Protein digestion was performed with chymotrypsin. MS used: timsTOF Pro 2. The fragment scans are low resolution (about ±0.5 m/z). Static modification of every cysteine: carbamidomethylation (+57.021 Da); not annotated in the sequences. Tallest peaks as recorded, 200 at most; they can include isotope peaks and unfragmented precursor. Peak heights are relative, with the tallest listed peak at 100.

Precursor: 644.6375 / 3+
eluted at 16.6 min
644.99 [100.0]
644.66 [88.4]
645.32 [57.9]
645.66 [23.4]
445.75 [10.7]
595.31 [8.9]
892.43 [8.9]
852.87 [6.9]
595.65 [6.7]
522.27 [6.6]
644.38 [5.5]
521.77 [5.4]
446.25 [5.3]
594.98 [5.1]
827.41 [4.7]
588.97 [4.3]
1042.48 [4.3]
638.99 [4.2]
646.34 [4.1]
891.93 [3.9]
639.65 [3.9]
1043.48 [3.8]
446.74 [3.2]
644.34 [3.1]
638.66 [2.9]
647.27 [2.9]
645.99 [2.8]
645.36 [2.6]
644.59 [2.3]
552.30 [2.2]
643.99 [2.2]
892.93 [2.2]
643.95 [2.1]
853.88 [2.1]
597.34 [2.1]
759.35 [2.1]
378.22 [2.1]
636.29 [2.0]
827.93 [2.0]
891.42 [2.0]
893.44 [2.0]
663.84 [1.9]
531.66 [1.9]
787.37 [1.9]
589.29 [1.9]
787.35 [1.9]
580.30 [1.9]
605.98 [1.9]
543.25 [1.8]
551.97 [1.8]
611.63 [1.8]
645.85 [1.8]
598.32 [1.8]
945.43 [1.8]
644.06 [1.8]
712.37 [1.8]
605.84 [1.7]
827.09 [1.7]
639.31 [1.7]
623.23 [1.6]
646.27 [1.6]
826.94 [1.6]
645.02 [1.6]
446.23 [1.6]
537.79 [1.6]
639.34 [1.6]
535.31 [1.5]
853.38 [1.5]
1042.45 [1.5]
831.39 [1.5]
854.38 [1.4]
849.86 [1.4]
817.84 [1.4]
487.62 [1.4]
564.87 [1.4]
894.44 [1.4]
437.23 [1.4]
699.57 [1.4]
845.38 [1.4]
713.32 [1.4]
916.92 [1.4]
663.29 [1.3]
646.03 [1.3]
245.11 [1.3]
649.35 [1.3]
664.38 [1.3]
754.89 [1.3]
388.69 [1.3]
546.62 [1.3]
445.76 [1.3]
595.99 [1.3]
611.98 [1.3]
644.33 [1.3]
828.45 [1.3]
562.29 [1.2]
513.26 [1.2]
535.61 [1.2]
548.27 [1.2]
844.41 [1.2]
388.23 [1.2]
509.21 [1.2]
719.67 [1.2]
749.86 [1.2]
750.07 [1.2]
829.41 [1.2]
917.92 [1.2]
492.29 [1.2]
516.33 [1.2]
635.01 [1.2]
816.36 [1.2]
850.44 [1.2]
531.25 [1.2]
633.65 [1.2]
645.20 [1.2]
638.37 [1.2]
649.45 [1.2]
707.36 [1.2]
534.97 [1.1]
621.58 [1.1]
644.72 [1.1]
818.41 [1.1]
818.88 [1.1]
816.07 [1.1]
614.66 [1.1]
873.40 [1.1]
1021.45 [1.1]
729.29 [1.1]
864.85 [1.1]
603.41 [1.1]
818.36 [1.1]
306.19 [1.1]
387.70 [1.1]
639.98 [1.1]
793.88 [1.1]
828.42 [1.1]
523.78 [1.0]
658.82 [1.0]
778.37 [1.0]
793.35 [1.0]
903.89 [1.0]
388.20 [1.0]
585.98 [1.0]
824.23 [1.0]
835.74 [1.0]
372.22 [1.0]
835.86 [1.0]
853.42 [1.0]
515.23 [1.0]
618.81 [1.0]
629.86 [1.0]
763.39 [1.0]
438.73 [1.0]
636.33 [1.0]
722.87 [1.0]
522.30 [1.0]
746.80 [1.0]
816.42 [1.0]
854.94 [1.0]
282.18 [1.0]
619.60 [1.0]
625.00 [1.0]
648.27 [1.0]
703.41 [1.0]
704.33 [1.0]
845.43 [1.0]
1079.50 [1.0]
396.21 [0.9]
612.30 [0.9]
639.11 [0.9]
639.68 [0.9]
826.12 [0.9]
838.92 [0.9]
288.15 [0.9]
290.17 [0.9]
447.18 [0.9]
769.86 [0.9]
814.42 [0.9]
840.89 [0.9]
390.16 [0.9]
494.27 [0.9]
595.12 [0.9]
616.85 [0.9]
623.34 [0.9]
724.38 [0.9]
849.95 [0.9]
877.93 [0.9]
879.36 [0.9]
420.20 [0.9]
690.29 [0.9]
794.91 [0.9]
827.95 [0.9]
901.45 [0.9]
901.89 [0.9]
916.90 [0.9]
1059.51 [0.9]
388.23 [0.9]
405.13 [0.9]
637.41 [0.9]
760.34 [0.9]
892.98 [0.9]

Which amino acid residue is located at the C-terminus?
Methionine [M].

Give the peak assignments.
ion	m/z
b7++	445.75
b15+++	595.31
y14++	852.87
y9++	521.77
b14++	827.41
y9	1042.48
precursor-H2O+++	638.99
b15++	891.93
y6	759.35
y8	945.43
y4	509.21
y6 iso1	760.34

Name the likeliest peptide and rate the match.
VKMCKQDPSVLHTEEM
Reliability: almost certain

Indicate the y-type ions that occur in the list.
y4, y6, y8, y9 and y14.

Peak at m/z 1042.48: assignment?
At m/z 1042.48: y9, corresponding to the last 9 residues (PSVLHTEEM), charge 1+.

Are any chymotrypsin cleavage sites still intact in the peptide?
The missed-cleavage count is 1, with no cut after L11.